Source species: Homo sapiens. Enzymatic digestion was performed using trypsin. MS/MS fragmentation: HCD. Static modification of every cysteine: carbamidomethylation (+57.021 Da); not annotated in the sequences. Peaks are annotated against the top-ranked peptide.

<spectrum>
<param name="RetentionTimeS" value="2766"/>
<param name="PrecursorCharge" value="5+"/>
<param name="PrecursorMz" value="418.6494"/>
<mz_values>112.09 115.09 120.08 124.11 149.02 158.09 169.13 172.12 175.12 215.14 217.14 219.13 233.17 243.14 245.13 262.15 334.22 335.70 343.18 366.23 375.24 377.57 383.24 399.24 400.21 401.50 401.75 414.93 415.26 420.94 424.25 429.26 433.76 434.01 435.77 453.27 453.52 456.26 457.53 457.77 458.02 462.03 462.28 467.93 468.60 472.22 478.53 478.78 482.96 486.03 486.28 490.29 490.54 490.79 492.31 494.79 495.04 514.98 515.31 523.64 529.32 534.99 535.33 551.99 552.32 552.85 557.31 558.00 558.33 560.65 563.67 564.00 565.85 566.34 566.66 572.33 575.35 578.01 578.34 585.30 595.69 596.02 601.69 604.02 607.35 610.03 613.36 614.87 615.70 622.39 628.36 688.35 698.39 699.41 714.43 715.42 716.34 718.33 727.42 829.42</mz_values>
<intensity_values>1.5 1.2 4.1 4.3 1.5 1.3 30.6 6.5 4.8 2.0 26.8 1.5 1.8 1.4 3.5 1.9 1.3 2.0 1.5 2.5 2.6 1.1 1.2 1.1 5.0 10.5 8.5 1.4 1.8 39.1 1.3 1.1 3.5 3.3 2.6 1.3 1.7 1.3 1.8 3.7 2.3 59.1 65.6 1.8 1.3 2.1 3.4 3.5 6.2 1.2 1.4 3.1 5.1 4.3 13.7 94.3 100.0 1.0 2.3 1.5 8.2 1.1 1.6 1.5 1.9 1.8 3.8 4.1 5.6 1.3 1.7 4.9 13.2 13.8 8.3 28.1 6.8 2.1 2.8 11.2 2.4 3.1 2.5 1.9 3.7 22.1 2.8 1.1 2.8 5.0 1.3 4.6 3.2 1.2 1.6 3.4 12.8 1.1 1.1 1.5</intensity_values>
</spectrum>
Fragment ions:
175.12: y1 +R
262.15: y2 +S
375.24: y3 +L
575.35: y5 +IS
366.23: y6²⁺ +R
334.22: y8³⁺ +LR
383.24: y9³⁺ +F
420.94: y10³⁺ +L
482.96: y12³⁺ +GE
534.99: y13³⁺ +R
578.01: y14³⁺ +E
615.70: y15³⁺ +I
245.13: b2 +IM
829.42: b7
572.33: b14³⁺
610.03: b15³⁺ +L
158.09: y1-NH3
558.33: y5-NH3
714.43: y6-NH3
435.77: y7-NH3²⁺
492.31: y8-NH3²⁺
565.85: y9-NH3²⁺
622.39: y10-NH3²⁺
715.42: y12-NH3²⁺
217.14: a2
343.18: int(ERG)
399.24: int(IER)
456.26: int(IERG)
472.22: int(ERGE)
112.09: Imm-R-NH3
120.08: Imm-F
535.33: y13³⁺ M+1
578.34: y14³⁺ M+1
Proposed peptide: IMIERGELFLRRISLSR (confidence 0.99)
Mods: none; Theoretical neutral mass: 2088.1990 Da; Error: +5.6 ppm; Share of listed intensity explained: 28%; Bond coverage: 12 of 16; Order taken from the database: I1-M2, G6-E7, L10-R11, I13-S14